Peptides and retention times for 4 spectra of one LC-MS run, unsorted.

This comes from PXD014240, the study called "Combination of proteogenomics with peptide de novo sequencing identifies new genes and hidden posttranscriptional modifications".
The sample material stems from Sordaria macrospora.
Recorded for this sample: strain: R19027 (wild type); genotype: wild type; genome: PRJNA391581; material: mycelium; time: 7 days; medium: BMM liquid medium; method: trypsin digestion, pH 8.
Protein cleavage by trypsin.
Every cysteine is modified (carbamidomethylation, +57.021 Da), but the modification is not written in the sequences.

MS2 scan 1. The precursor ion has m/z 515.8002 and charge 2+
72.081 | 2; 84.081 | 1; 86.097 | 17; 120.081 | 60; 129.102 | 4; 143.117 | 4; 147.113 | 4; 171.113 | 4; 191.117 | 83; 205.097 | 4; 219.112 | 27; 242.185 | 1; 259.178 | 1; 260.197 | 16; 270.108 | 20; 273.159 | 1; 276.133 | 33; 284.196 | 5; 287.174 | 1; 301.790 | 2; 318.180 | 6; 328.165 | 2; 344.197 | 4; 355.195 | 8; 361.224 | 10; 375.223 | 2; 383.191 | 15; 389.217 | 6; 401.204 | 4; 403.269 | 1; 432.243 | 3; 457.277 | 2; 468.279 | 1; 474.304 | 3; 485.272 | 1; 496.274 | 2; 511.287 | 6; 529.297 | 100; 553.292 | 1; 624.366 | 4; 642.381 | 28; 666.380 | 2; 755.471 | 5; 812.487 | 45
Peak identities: K-NH3 immonium = 84.081, L/I immonium = 86.097, F immonium = 120.081, y1-H2O = 129.102, int GL-CO = 143.117, y1 = 147.113, int GL = 171.113, a2 = 191.117, int FG = 205.097, b2 = 219.112, y2-H2O = 242.185, y2 = 260.197, int PGD = 270.108, b3 = 276.133, int GLL = 284.196, int FGL = 318.180, a4 = 361.224, y3 = 375.223, int LPGD = 383.191, b4 = 389.217, y4 = 432.243, y5-H2O = 511.287, y5 = 529.297, y6-H2O = 624.366, y6 = 642.381, y7 = 755.471, y8 = 812.487
Rank 1: AFGLLPGDLK
ID confidence: secure
Not ruled out: none in contention
tR = 61.9 min

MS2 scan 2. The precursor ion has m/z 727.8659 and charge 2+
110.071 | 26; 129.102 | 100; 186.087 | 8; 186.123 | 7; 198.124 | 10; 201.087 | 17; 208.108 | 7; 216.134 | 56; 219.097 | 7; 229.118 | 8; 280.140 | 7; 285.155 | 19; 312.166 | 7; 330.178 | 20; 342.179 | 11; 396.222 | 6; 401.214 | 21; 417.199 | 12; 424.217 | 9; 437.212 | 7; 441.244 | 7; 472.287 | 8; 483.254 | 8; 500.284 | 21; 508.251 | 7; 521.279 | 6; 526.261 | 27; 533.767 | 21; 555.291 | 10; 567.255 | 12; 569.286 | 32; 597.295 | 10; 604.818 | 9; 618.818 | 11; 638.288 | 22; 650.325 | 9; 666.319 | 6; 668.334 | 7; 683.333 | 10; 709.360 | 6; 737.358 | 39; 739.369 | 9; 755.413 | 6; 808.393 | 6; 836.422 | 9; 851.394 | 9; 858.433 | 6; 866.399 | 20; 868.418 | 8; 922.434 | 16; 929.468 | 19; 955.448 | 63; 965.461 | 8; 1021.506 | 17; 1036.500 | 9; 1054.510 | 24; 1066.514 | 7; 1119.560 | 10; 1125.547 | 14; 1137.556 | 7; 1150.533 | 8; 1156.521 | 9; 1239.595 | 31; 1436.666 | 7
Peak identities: H immonium = 110.071, int NA = 186.087, b2-H2O = 198.124, y2-H2O = 201.087, b2 = 216.134, y2 = 219.097, int VE = 229.118, int AAH = 280.140, int NAV = 285.155, b3-H2O = 312.166, b3 = 330.178, b4 = 401.214, int HAVE = 437.212, a5 = 472.287, b5-NH3 = 483.254, b5 = 500.284, y5-H2O = 508.251, y5 = 526.261, b11 2+ = 533.767, b12 2+ = 569.286, y6 = 597.295, b13 2+ = 618.818, y7-H2O = 650.325, y7 = 668.334, b14 2+ = 683.333, y8 = 739.369, b9 = 858.433, y9 = 868.418, b10 = 929.468, y10 = 955.448, y11-H2O = 1036.500, y11 = 1054.510, b11 = 1066.514, b12-H2O = 1119.560, y12 = 1125.547, b12 = 1137.556, y13 = 1239.595
Rank 1: SKNAVSEAAAHAVEA
ID confidence: secure
Not ruled out: none in contention
tR = 18.7 min

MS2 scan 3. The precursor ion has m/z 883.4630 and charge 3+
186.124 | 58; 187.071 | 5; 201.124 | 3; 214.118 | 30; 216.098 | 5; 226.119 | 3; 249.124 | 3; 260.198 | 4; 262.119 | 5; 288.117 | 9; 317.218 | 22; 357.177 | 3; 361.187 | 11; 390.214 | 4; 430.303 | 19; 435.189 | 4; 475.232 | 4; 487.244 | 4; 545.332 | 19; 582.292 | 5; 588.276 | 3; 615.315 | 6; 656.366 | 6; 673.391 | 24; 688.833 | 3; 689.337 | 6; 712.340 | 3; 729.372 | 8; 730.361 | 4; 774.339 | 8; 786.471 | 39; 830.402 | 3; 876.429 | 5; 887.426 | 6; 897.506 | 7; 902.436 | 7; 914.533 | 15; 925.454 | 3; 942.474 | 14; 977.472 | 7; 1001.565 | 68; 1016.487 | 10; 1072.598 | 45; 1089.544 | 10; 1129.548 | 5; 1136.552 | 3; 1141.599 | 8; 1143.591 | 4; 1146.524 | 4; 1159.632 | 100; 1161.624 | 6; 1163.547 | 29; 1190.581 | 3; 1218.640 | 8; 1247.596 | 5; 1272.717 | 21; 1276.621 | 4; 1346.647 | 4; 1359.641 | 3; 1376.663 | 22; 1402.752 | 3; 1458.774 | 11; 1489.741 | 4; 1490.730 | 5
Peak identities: a2 = 186.124, int GE = 187.071, int IS = 201.124, b2 = 214.118, int SQ = 216.098, int FT = 249.124, y2 = 260.198, int FN = 262.119, int TGE = 288.117, y3 = 317.218, int LQD = 357.177, b3 = 361.187, int FNK = 390.214, y4 = 430.303, int FTGE = 435.189, b4 = 475.232, y5 = 545.332, int PNGAFT = 588.276, b12-H2O 2+ = 615.315, y6-NH3 = 656.366, y6 = 673.391, b13 2+ = 688.833, y7 = 786.471, y8-NH3 = 897.506, y8 = 914.533, b9-NH3 = 925.454, b9 = 942.474, y9 = 1001.565, y10 = 1072.598, b10 = 1089.544, y11 = 1159.632, b11 = 1190.581, y12 = 1272.717, b13-NH3 = 1359.641, b13 = 1376.663, y14 = 1458.774, b14 = 1489.741
Rank 1: NVFNKPNGAFTGEISASQLQDLGIK
ID confidence: secure
Not ruled out: none in contention
tR = 69.0 min

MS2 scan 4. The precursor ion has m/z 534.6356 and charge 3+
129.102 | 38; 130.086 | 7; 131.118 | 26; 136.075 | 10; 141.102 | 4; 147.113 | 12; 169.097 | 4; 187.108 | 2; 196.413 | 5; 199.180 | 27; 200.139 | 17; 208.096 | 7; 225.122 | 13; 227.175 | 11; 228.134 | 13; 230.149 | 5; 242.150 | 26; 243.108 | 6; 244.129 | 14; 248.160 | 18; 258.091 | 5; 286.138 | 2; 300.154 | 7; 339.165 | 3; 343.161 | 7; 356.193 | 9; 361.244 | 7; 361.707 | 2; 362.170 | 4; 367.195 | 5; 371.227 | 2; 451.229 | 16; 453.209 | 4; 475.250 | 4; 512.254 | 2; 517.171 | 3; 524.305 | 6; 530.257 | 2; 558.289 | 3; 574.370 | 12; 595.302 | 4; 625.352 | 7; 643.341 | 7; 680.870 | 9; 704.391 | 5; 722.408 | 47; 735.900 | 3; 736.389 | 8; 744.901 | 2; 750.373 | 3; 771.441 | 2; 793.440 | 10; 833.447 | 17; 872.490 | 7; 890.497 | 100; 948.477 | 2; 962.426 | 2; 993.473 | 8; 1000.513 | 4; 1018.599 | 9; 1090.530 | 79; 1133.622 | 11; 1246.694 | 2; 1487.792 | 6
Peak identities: y1-H2O = 129.102, y1-NH3 = 130.086, Y immonium = 136.075, int PA-CO = 141.102, y1 = 147.113, int PA = 169.097, int NL-CO = 200.139, b2-NH3 = 225.122, int NL = 228.134, y2-H2O = 230.149, b2 = 242.150, int QN = 243.108, int DK = 244.129, y2 = 248.160, b3-NH3 = 339.165, int NLD = 343.161, b3 = 356.193, y3 = 361.244, y6 2+ = 361.707, int PTY = 362.170, int PAPT = 367.195, y4 = 524.305, int PAPTY = 530.257, y5 = 625.352, int PAPTYL = 643.341, y12 2+ = 680.870, y6-H2O = 704.391, y6 = 722.408, y13-H2O 2+ = 735.900, y13-NH3 2+ = 736.389, y13 2+ = 744.901, y7 = 793.440, y8-H2O = 872.490, y8 = 890.497, y9 = 1018.599, y10 = 1133.622, y11 = 1246.694
Rank 1: IQNLDKPAPTYLTK
ID confidence: secure
Not ruled out: none in contention
tR = 31.5 min